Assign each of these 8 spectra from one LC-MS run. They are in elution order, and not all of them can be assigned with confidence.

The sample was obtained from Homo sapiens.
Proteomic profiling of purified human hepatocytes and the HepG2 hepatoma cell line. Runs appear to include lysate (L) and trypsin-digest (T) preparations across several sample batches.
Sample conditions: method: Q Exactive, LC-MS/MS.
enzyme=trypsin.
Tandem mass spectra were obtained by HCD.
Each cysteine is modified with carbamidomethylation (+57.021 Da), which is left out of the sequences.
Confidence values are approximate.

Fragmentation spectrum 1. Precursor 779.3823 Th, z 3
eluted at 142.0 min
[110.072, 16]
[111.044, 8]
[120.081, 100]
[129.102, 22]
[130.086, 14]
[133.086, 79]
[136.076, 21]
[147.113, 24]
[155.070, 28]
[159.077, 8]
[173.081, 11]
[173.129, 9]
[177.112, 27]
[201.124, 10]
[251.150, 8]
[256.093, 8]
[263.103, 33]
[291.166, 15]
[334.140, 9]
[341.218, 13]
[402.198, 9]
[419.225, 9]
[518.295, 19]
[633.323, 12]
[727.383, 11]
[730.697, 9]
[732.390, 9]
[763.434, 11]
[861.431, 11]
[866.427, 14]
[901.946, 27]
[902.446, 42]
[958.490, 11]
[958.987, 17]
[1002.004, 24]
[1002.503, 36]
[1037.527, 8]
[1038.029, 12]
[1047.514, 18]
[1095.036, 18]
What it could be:
- FN[Deamidated]ASIAYDRHLWEVDVQGSK | 99%
What each peak is:
[110.072, 16] imm(H)
[111.044, 8] unknown
[120.081, 100] imm(F)
[129.102, 22] y1-H2O
[130.086, 14] y1-NH3
[133.086, 79] unknown
[136.076, 21] imm(Y)
[147.113, 24] y1
[155.070, 28] unknown
[159.077, 8] internal AS
[173.081, 11] unknown
[173.129, 9] internal SI-CO
[177.112, 27] unknown
[201.124, 10] internal SI
[251.150, 8] internal HL
[256.093, 8] unknown
[263.103, 33] b2
[291.166, 15] y3
[334.140, 9] b3
[341.218, 13] unknown
[402.198, 9] y4-NH3
[419.225, 9] y4
[518.295, 19] y5
[633.323, 12] y6
[727.383, 11] y12 2+
[730.697, 9] unknown
[732.390, 9] y7
[763.434, 11] unknown
[861.431, 11] y8
[866.427, 14] y14 2+
[901.946, 27] y15 2+
[902.446, 42] y15 2+ 13C
[958.490, 11] y16 2+
[958.987, 17] y16 2+ 13C
[1002.004, 24] y17 2+
[1002.503, 36] y17 2+ 13C
[1037.527, 8] y18 2+
[1038.029, 12] y18 2+ 13C
[1047.514, 18] y9
[1095.036, 18] y19 2+

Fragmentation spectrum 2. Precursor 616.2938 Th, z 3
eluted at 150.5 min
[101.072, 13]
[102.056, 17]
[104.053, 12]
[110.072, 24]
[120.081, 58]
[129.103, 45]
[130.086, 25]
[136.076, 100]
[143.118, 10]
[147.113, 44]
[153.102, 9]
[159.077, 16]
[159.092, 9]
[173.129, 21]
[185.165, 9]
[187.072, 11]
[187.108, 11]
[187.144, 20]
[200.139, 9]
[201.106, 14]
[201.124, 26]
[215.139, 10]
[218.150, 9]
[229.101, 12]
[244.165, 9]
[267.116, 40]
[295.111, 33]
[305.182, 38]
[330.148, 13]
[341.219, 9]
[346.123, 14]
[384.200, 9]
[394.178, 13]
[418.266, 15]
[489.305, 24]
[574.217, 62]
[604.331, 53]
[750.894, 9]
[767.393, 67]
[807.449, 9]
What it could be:
- MYVPMTEDIYN[Deamidated]AISAK | 99%
What each peak is:
[101.072, 13] unknown
[102.056, 17] imm(E)
[104.053, 12] imm(M)
[110.072, 24] unknown
[120.081, 58] unknown
[129.103, 45] y1-H2O
[130.086, 25] y1-NH3
[136.076, 100] imm(Y)
[143.118, 10] unknown
[147.113, 44] y1
[153.102, 9] unknown
[159.077, 16] internal SA
[159.092, 9] unknown
[173.129, 21] unknown
[185.165, 9] unknown
[187.072, 11] internal N[Deamidated]A
[187.108, 11] unknown
[187.144, 20] unknown
[200.139, 9] y2-H2O
[201.106, 14] internal PM-CO
[201.124, 26] y2-NH3
[215.139, 10] unknown
[218.150, 9] y2
[229.101, 12] internal PM
[244.165, 9] unknown
[267.116, 40] a2
[295.111, 33] b2
[305.182, 38] y3
[330.148, 13] internal PMT
[341.219, 9] unknown
[346.123, 14] internal TED
[384.200, 9] y7 2+
[394.178, 13] b3
[418.266, 15] y4
[489.305, 24] y5
[574.217, 62] internal PMTED
[604.331, 53] y6
[750.894, 9] unknown
[767.393, 67] y7
[807.449, 9] unknown

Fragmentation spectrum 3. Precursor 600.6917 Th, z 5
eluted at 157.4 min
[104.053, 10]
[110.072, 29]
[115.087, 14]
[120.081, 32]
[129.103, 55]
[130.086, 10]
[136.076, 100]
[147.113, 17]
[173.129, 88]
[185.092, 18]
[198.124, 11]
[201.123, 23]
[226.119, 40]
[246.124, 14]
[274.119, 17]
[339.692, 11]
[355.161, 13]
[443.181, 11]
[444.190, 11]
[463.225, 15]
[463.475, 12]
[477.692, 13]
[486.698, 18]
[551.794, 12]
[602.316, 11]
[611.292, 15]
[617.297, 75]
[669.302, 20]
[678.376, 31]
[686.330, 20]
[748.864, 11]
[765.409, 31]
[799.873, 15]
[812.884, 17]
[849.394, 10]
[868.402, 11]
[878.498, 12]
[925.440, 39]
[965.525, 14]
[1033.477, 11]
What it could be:
- KNPMTNYTTVPQEFMDHSISPFMRK | 90%
What each peak is:
[104.053, 10] imm(M)
[110.072, 29] imm(H)
[115.087, 14] unknown
[120.081, 32] imm(F)
[129.103, 55] y1-H2O
[130.086, 10] y1-NH3
[136.076, 100] imm(Y)
[147.113, 17] y1
[173.129, 88] internal TV-CO
[185.092, 18] internal SP
[198.124, 11] unknown
[201.123, 23] internal TV
[226.119, 40] b2-NH3
[246.124, 14] unknown
[274.119, 17] unknown
[339.692, 11] y5 2+
[355.161, 13] internal PQE
[443.181, 11] unknown
[444.190, 11] internal NPMT
[463.225, 15] unknown
[463.475, 12] unknown
[477.692, 13] unknown
[486.698, 18] unknown
[551.794, 12] y9 2+
[602.316, 11] unknown
[611.292, 15] unknown
[617.297, 75] y15 3+
[669.302, 20] b6-NH3
[678.376, 31] y5
[686.330, 20] b6
[748.864, 11] unknown
[765.409, 31] y6
[799.873, 15] unknown
[812.884, 17] y13 2+
[849.394, 10] b7
[868.402, 11] y14-NH3 2+
[878.498, 12] y7
[925.440, 39] y15 2+
[965.525, 14] y8
[1033.477, 11] b9-H2O

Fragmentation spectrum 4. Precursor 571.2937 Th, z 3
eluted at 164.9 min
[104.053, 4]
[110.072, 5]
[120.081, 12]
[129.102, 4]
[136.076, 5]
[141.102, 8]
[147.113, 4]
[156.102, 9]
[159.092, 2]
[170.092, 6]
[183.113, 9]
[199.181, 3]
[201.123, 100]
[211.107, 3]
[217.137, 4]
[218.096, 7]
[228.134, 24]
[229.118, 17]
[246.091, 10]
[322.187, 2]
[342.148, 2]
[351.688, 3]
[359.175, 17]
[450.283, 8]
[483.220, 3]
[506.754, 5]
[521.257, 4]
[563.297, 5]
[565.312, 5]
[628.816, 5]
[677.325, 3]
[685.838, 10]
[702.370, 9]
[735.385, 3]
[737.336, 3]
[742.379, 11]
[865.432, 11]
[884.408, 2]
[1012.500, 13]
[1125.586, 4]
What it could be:
- DIINMLFYHDRFK | 99%
What each peak is:
[104.053, 4] imm(M)
[110.072, 5] imm(H)
[120.081, 12] imm(F)
[129.102, 4] y1-H2O
[136.076, 5] imm(Y)
[141.102, 8] unknown
[147.113, 4] y1
[156.102, 9] unknown
[159.092, 2] unknown
[170.092, 6] unknown
[183.113, 9] unknown
[199.181, 3] unknown
[201.123, 100] a2
[211.107, 3] b2-H2O
[217.137, 4] unknown
[218.096, 7] internal NM-CO
[228.134, 24] internal IN
[229.118, 17] b2
[246.091, 10] internal NM
[322.187, 2] unknown
[342.148, 2] unknown
[351.688, 3] y5 2+
[359.175, 17] internal INM
[450.283, 8] y3
[483.220, 3] unknown
[506.754, 5] y7 2+
[521.257, 4] unknown
[563.297, 5] y8 2+
[565.312, 5] y4
[628.816, 5] y9 2+
[677.325, 3] y10-NH3 2+
[685.838, 10] y10 2+
[702.370, 9] y5
[735.385, 3] unknown
[737.336, 3] unknown
[742.379, 11] y11 2+
[865.432, 11] y6
[884.408, 2] unknown
[1012.500, 13] y7
[1125.586, 4] y8

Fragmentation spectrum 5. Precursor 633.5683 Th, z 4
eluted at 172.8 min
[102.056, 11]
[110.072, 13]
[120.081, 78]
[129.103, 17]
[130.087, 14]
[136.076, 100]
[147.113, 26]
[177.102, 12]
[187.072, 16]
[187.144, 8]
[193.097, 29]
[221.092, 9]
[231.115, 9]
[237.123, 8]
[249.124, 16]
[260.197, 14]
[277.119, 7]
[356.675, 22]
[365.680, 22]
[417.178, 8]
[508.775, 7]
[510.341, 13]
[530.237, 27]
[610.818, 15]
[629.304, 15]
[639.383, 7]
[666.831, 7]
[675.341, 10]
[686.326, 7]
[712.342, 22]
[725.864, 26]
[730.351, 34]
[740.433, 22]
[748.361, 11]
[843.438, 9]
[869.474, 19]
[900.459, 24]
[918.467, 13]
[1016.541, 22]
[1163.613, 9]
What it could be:
- EFDRVTLGYTQ[Deamidated]GFFETEHLLK | 99%
What each peak is:
[102.056, 11] a1
[110.072, 13] imm(H)
[120.081, 78] imm(F)
[129.103, 17] y1-H2O
[130.087, 14] y1-NH3
[136.076, 100] imm(Y)
[147.113, 26] y1
[177.102, 12] unknown
[187.072, 16] internal Q[Deamidated]G
[187.144, 8] y3 2+
[193.097, 29] internal GY-CO
[221.092, 9] internal GY
[231.115, 9] unknown
[237.123, 8] unknown
[249.124, 16] a2
[260.197, 14] y2
[277.119, 7] b2
[356.675, 22] unknown
[365.680, 22] b6-H2O 2+
[417.178, 8] unknown
[508.775, 7] y8 2+
[510.341, 13] y4
[530.237, 27] b4-H2O
[610.818, 15] y10 2+
[629.304, 15] p-NH3 4+
[639.383, 7] y5
[666.831, 7] y11-NH3 2+
[675.341, 10] y11 2+
[686.326, 7] unknown
[712.342, 22] unknown
[725.864, 26] y12 2+
[730.351, 34] b6-H2O
[740.433, 22] y6
[748.361, 11] b6
[843.438, 9] b7-H2O
[869.474, 19] y7
[900.459, 24] b8-H2O
[918.467, 13] b8
[1016.541, 22] y8
[1163.613, 9] y9

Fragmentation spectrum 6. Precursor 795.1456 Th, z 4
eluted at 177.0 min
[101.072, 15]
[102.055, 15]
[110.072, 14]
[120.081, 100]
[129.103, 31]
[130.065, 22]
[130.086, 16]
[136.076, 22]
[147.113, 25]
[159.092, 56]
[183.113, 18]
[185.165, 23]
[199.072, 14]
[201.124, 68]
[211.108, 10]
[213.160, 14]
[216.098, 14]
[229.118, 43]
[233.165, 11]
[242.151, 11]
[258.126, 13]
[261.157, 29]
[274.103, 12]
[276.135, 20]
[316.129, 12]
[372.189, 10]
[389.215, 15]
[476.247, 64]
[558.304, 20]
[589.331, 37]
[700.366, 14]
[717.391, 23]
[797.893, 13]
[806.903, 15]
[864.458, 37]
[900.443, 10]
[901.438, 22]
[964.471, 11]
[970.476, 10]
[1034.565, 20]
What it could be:
- EVLGSATRDQDQLQAWESEGLFQISQNK | 90%
What each peak is:
[101.072, 15] imm(Q)
[102.055, 15] a1
[110.072, 14] unknown
[120.081, 100] imm(F)
[129.103, 31] y1-H2O
[130.065, 22] unknown
[130.086, 16] y1-NH3
[136.076, 22] unknown
[147.113, 25] y1
[159.092, 56] imm(W)
[183.113, 18] unknown
[185.165, 23] internal VL-CO
[199.072, 14] unknown
[201.124, 68] a2
[211.108, 10] b2-H2O
[213.160, 14] internal VL
[216.098, 14] internal SQ
[229.118, 43] b2
[233.165, 11] unknown
[242.151, 11] internal QL
[258.126, 13] internal AW
[261.157, 29] y2
[274.103, 12] internal SEG
[276.135, 20] internal FQ
[316.129, 12] internal WE
[372.189, 10] y3-NH3
[389.215, 15] y3
[476.247, 64] y4
[558.304, 20] unknown
[589.331, 37] y5
[700.366, 14] y6-NH3
[717.391, 23] y6
[797.893, 13] b15-H2O 2+
[806.903, 15] b15 2+
[864.458, 37] y7
[900.443, 10] unknown
[901.438, 22] unknown
[964.471, 11] b17 2+
[970.476, 10] unknown
[1034.565, 20] y9

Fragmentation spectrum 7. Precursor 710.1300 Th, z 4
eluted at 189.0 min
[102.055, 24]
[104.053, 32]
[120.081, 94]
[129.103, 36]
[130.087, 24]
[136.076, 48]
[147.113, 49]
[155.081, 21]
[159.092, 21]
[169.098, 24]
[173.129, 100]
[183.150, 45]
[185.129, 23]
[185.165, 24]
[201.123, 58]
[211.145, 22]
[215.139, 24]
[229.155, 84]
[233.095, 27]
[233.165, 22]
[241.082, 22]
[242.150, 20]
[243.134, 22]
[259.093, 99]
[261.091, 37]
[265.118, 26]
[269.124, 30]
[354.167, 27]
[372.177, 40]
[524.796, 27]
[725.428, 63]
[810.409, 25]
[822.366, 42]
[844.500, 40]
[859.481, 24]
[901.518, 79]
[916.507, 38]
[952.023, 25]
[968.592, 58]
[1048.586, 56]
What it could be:
- MEYDGILIAGGPGNPALAEPLIQN[Deamidated]VRK | 50%
- MEYDGILIAGGPGNPALAEPLIQ[Deamidated]NVRK | 40%
The doubt is over which residue is modified.
What each peak is under the best match:
[102.055, 24] imm(E)
[104.053, 32] imm(M)
[120.081, 94] unknown
[129.103, 36] y1-H2O
[130.087, 24] y1-NH3
[136.076, 48] imm(Y)
[147.113, 49] y1
[155.081, 21] unknown
[159.092, 21] unknown
[169.098, 24] unknown
[173.129, 100] unknown
[183.150, 45] unknown
[185.129, 23] unknown
[185.165, 24] unknown
[201.123, 58] unknown
[211.145, 22] unknown
[215.139, 24] unknown
[229.155, 84] unknown
[233.095, 27] a2
[233.165, 22] unknown
[241.082, 22] unknown
[242.150, 20] internal IAG
[243.134, 22] unknown
[259.093, 99] unknown
[261.091, 37] b2
[265.118, 26] unknown
[269.124, 30] internal PGN
[354.167, 27] unknown
[372.177, 40] unknown
[524.796, 27] unknown
[725.428, 63] y13 2+
[810.409, 25] unknown
[822.366, 42] b7
[844.500, 40] unknown
[859.481, 24] y16 2+
[901.518, 79] unknown
[916.507, 38] y18 2+
[952.023, 25] y19 2+
[968.592, 58] y8
[1048.586, 56] unknown

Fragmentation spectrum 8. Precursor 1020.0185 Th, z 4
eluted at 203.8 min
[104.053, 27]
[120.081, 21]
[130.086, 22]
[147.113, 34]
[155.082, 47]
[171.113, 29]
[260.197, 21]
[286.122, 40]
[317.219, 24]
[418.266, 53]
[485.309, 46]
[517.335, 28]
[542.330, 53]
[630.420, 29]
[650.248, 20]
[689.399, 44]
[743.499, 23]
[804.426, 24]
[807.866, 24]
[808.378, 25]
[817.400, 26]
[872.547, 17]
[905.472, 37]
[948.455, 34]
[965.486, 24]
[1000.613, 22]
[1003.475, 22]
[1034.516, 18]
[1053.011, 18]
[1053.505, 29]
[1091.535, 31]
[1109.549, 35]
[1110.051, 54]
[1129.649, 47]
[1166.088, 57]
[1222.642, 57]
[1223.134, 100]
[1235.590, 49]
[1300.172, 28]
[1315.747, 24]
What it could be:
- VAVN[Deamidated]GVQLHYQQTGEGDHAVLLLPGMLGSGETDFGPQLK | 70%
- VAVNGVQ[Deamidated]LHYQQTGEGDHAVLLLPGMLGSGETDFGPQLK | 5%
- VAVNGVQLHYQQ[Deamidated]TGEGDHAVLLLPGMLGSGETDFGPQLK | 5%
- VAVNGVQLHYQ[Deamidated]QTGEGDHAVLLLPGMLGSGETDFGPQLK | 5%
The doubt is over which residue is modified.
What each peak is under the best match:
[104.053, 27] imm(M)
[120.081, 21] imm(F)
[130.086, 22] y1-NH3
[147.113, 34] y1
[155.082, 47] internal PG
[171.113, 29] b2
[260.197, 21] y2
[286.122, 40] internal PGM
[317.219, 24] unknown
[418.266, 53] unknown
[485.309, 46] y4
[517.335, 28] unknown
[542.330, 53] y5
[630.420, 29] unknown
[650.248, 20] unknown
[689.399, 44] y6
[743.499, 23] unknown
[804.426, 24] y7
[807.866, 24] unknown
[808.378, 25] unknown
[817.400, 26] y16 2+
[872.547, 17] unknown
[905.472, 37] y8
[948.455, 34] unknown
[965.486, 24] unknown
[1000.613, 22] unknown
[1003.475, 22] b19 2+
[1034.516, 18] y9
[1053.011, 18] b20 2+
[1053.505, 29] b20 2+ 13C
[1091.535, 31] y10
[1109.549, 35] b21 2+
[1110.051, 54] b21 2+ 13C
[1129.649, 47] unknown
[1166.088, 57] b22 2+
[1222.642, 57] b23 2+
[1223.134, 100] b23 2+ 13C
[1235.590, 49] y12
[1300.172, 28] unknown
[1315.747, 24] unknown